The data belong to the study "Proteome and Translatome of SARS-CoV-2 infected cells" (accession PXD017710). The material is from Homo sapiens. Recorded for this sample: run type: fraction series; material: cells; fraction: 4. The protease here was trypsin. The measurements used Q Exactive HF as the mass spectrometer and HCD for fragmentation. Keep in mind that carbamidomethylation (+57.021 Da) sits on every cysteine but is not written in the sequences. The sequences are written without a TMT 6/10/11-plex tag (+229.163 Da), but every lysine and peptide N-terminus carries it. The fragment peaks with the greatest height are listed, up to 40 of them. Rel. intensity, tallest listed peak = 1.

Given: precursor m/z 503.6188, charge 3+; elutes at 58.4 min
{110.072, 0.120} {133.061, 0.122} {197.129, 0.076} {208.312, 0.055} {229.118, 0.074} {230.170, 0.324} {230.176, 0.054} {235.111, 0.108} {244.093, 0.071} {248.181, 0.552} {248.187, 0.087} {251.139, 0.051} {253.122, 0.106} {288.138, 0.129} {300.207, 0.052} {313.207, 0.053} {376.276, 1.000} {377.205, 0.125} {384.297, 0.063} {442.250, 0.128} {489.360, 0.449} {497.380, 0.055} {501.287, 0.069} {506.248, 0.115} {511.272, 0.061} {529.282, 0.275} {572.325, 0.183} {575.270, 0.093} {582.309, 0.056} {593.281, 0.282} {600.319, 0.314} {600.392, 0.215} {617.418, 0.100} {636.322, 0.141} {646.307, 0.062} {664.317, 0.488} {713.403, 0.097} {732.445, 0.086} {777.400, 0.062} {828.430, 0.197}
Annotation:
376.276 y1
489.360 y2
617.418 y3
732.445 y4
377.205 b1
506.248 b2
593.281 b3
664.317 b4
777.400 b5
600.392 y3-NH3
442.250 b2-CH4SO
529.282 b3-CH4SO
575.270 b3-H2O
600.319 b4-CH4SO
646.307 b4-H2O
713.403 b5-CH4SO
828.430 b6-CH4SO
636.322 a4
229.118 int(LD)
244.093 int(DQ)
230.170 cleaved tag
Matches:
- M(ox)ESALDQLK (99%)
Calculated monoisotopic mass: 1507.8322 Da; Matched intensity: 70%; Bond coverage: 8 of 8; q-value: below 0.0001; Species: Homo sapiens; Observed mass: 1507.835 Da; Residues whose order the peaks leave open: none